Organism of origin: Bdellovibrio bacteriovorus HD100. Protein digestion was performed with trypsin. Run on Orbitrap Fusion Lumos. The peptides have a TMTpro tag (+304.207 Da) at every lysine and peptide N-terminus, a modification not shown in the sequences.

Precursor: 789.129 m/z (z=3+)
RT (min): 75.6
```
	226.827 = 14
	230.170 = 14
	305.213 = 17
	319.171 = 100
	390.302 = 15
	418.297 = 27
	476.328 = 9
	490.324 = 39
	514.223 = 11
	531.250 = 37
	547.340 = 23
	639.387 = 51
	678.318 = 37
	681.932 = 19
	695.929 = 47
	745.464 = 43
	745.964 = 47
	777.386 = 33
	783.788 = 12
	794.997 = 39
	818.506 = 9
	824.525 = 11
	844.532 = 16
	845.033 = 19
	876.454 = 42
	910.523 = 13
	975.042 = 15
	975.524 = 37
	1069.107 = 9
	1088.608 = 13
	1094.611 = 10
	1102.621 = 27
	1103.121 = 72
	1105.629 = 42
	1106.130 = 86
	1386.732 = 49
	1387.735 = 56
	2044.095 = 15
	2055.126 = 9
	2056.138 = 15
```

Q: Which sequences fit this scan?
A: IEKPSNIVVVFPDSGR
Probability correct: 0.99

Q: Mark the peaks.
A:
305.213	whole tag
319.171	y(3)
390.302	a(1)
418.297	b(1)
490.324	b(3)^2
514.223	y(5)-NH3
531.250	y(5)
547.340	b(2)
639.387	b(6)^2
678.318	y(6)
695.929	b(7)^2
745.464	b(8)^2
745.964	b(8)^2 iso1
777.386	y(7)
794.997	b(9)^2
844.532	b(10)^2
845.033	b(10)^2 iso1
876.454	y(8)
975.524	y(9)
1088.608	y(10)
1386.732	y(13)
1387.735	y(13) iso1